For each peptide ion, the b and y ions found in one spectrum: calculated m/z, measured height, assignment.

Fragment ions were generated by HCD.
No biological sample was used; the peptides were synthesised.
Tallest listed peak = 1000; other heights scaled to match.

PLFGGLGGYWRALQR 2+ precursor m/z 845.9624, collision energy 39
#1 211.144  1000 b2+
#2 175.119  870 y1+
#3 740.894  310 y13++
#4 487.299  260 y4+
#5 797.436  210 y14++
#6 472.255  120 b5+
#7 667.360  120 y12++
#8 416.262  110 y3+
#9 358.213  100 b3+
#10 303.178  90 y2+
#11 415.234  50 b4+
#12 638.849  40 y11++
#13 1106.585  40 y9+
#14 1276.691  40 y11+
#15 1333.712  40 y12+
#16 1480.781  40 y13+
#17 1516.806  40 b14+
#18 525.286  30 y8++
#19 585.340  30 b6+
#20 1204.626  30 b11+

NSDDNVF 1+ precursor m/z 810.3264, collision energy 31
#1 432.136  1000 b4+
#2 202.082  850 b2+
#3 645.247  780 b6+
#4 546.179  720 b5+
#5 317.109  430 b3+

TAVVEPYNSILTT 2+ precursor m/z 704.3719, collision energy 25
#1 221.113  1000 y2+
#2 272.160  860 b3+
#3 500.271  520 b5+
#4 173.092  480 b2+
#5 371.229  410 b4+
#6 908.472  380 y8+
#7 1187.631  350 b11+
#8 1074.547  330 b10+
#9 961.463  200 b9+
#10 334.197  180 y3+
#11 120.066  150 y1+
#12 1037.515  120 y9+
#13 874.430  70 b8+
#14 1136.583  60 y10+
#15 760.388  40 b7+
#16 447.281  20 y4+
#17 534.313  20 y5+
#18 1288.678  20 b12+
#19 597.324  10 b6+
#20 648.356  10 y6+

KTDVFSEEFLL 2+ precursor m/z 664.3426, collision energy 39
#1 936.431  1000 b8+
#2 132.102  750 y1+
#3 245.186  670 y2+
#4 807.388  560 b7+
#5 591.314  420 b5+
#6 444.245  410 b4+
#7 1083.499  300 b9+
#8 345.177  290 b3+
#9 678.346  200 b6+
#10 230.150  90 b2+
#11 296.160  60 b5++
#12 650.340  50 y5+

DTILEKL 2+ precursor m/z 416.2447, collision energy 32
#1 260.197  1000 y2+
#2 502.324  790 y4+
#3 389.239  450 y3+
#4 217.082  420 b2+
#5 615.408  340 y5+
#6 132.102  140 y1+
#7 330.166  60 b3+
#8 308.207  40 y5++

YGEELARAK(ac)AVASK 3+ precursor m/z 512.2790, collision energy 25
#1 686.383  1000 y13++
#2 657.872  440 y12++
#3 593.351  300 y11++
#4 528.830  190 y10++
#5 472.288  160 y9++
#6 221.092  130 b2+
#7 436.769  50 y8++
#8 350.135  40 b3+
#9 234.145  20 y2+
#10 475.287  20 y5+
#11 479.177  20 b4+
#12 147.113  10 y1+
#13 305.182  10 y3+
#14 530.775  10 b9++
#15 716.430  10 y7+